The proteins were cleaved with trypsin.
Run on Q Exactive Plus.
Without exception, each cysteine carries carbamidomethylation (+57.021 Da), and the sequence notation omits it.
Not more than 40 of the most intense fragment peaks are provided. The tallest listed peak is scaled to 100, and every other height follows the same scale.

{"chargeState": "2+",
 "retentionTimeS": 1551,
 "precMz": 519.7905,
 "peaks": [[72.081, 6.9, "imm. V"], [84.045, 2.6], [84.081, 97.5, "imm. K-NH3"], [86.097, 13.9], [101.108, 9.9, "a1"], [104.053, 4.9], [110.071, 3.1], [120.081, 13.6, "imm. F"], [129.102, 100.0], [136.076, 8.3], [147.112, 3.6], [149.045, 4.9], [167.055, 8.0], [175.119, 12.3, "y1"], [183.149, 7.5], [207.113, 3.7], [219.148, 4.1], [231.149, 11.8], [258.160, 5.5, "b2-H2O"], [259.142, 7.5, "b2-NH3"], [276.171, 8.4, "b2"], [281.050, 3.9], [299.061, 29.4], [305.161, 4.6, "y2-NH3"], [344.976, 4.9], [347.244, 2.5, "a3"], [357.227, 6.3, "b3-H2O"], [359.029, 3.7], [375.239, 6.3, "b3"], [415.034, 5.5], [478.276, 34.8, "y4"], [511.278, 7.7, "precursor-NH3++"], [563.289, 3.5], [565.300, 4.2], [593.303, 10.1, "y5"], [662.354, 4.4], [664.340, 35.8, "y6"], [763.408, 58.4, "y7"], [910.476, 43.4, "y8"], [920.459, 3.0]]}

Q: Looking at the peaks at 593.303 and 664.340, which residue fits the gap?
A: The separation is 71.037, consistent with alanine (A) at residue mass 71.037.

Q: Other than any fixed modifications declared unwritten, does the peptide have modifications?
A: No.

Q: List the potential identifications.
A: KFVADGVFR
ID confidence: 99%
Next best: none

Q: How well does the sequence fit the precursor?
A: m/z calculated: 519.7902. Resulting error: +0.6 ppm.

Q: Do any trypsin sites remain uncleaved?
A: Yes, 1; the enzyme did not cut after K1.

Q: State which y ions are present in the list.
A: y1, y4, y5, y6, y7 and y8.

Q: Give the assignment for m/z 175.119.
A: At m/z 175.119 the ion is y1, which denotes the last residue (R), charge 1+.